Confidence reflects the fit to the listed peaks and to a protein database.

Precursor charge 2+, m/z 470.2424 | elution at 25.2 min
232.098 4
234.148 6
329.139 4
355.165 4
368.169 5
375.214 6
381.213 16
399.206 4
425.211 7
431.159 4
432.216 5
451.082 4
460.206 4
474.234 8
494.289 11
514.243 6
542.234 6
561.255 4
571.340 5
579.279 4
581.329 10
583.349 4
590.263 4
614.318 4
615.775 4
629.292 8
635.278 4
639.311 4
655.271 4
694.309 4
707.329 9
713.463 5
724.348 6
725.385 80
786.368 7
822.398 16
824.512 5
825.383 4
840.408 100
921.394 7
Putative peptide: VDGSSIFSK, probability 99%
Elemental formula: C41H66N10O15 | Calculated mass: 938.4709 Da | Intensity explained: 59% | Protein match: TonB-linked outer membrane protein, SusC/RagA family (SAMN05444388_10926, A0A1M5RVJ0) | Residues: 601-609 | Protein's organism: Flavobacterium johnsoniae | Neutral mass: 938.470 Da | Order taken from the database: G3-S4, S8-K9
Explained peaks: 840.41 [y8]; 725.39 [y7]; 381.21 [y3]; 822.40 [y8-H2O]; 494.29 [y4]; 581.33 [y5]; 234.15 [y2]

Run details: Taxon: Flavobacterium johnsoniae. The digesting enzyme was trypsin. MS used: timsTOF Pro.